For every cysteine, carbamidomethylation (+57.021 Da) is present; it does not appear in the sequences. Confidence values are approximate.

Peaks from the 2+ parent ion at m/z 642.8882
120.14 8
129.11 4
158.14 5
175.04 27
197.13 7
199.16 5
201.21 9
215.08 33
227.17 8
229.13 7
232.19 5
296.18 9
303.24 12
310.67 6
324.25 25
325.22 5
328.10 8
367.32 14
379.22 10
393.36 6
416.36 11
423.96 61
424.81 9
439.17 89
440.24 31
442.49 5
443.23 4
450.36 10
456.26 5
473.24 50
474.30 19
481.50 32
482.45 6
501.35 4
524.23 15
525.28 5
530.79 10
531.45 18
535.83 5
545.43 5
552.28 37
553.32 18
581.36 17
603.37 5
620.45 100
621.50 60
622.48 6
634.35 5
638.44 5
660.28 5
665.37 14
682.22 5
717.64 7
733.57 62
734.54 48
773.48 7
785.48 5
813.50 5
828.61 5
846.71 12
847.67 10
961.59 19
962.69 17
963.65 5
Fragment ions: {"y1 +R": 175.04, "y2 +K": 303.24, "y3 +L": 416.36, "y4 +G": 473.24, "y5 +F": 620.45, "y5++": 310.67, "y6 +L": 733.57, "y6++": 367.32, "y7 +L": 846.71, "y7++": 423.96, "y8 +D": 961.59, "y8++": 481.50, "y9++ +V": 530.79, "b3 +(pyro)-QIV": 324.25, "b4 +D": 439.17, "b5 +L": 552.28, "b6 +L": 665.37, "y1-NH3": 158.14, "y4-NH3": 456.26, "y5-NH3": 603.37, "y7-H2O": 828.61, "a2": 197.13, "a3": 296.18, "F immonium": 120.14, "b4 isotope": 440.24, "y4 isotope": 474.30, "b5 isotope": 553.32}
Potential peptides:
1. (pyro)-QIVDLLFGLKR | firm, 99%
Elemental formula: C61H101N15O15
Error: +1.3 ppm
Share of listed intensity explained: 64%

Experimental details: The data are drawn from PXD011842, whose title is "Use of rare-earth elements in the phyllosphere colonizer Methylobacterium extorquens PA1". The specimen is from Methylorubrum extorquens PA1. Enzyme: trypsin. Peptides were fragmented with HCD and the spectra were recorded on Orbitrap Fusion. Fragments were measured at unit resolution, so match them within 0.5 m/z.